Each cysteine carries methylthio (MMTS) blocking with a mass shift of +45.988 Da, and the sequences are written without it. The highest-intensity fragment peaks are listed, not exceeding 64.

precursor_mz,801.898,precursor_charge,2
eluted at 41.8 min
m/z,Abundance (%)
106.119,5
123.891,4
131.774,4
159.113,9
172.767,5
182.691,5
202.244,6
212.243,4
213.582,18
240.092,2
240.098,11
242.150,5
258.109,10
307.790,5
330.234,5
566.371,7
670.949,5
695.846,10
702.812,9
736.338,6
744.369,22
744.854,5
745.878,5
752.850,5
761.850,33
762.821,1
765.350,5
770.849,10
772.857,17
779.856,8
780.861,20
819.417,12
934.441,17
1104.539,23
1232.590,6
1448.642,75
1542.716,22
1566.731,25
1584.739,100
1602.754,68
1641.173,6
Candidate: EQLQGIN[+0.9840]ASSAAWAR (0.80); alternatively other (0.20)
Precursor neutral mass: 1601.781 Da
Fragment matches:
240.10,b(2)-H2O
258.11,b(2)
819.42,y(8)
934.44,y(9)
1104.54,y(11)
1232.59,y(12)

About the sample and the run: Sampled organism(s): Mus musculus. The sample: strain: C57BL/6; material: pancreas; health: normal; extract: extracellular matrix proteins. Enzymatic digestion was performed using trypsin. Run on Q Exactive HF-X.